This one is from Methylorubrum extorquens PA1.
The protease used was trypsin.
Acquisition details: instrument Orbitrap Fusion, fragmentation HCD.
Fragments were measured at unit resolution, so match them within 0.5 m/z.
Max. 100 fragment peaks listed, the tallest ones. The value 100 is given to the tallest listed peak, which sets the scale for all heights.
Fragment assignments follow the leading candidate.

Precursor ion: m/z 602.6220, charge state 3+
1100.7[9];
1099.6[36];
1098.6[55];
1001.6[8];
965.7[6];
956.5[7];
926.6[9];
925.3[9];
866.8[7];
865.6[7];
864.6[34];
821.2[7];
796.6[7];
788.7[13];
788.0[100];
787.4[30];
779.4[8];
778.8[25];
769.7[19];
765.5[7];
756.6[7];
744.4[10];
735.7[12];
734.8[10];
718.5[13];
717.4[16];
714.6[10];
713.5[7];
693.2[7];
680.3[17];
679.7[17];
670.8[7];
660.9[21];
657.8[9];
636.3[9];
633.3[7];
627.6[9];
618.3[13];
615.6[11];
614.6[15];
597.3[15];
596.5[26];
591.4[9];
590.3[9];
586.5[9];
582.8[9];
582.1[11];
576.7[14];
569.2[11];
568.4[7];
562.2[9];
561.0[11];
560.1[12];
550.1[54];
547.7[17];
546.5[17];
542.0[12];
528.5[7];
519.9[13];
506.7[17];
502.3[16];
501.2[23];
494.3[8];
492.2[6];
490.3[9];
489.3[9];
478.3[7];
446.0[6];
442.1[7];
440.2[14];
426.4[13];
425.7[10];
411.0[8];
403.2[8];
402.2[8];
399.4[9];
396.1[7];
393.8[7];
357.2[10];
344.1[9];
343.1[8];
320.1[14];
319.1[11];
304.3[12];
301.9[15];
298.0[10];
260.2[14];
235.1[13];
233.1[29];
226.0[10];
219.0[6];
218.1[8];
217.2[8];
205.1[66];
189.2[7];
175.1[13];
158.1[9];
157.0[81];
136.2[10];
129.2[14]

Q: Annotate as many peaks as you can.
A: y(1) +R = 175.1, y(2) +E = 304.3, y(4) +VS = 490.3, y(5) +Q = 618.3, y(6) +V = 717.4, y(7) +F = 864.6, y(8) +H = 1001.6, y(8)²⁺ = 501.2, y(9) +P = 1098.6, y(9)²⁺ = 550.1, y(12)²⁺ +SAT = 679.7, b(2) +TM = 233.1, b(3) +S = 320.1, y(1)-H2O = 157.0, a(2) = 205.1, y(14)²⁺ or b(8)-H2O = 787.4, y(7) isotope = 865.6, y(9) isotope = 1099.6

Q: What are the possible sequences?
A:
- TMSESATPHFVQVSER (very strong)

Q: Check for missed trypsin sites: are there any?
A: Count: 0.

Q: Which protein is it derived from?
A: Phosphate transporter (BK022_21985, A0A1S1NWF5), residues 301 to 316 (other genes whose proteins hold it: 1).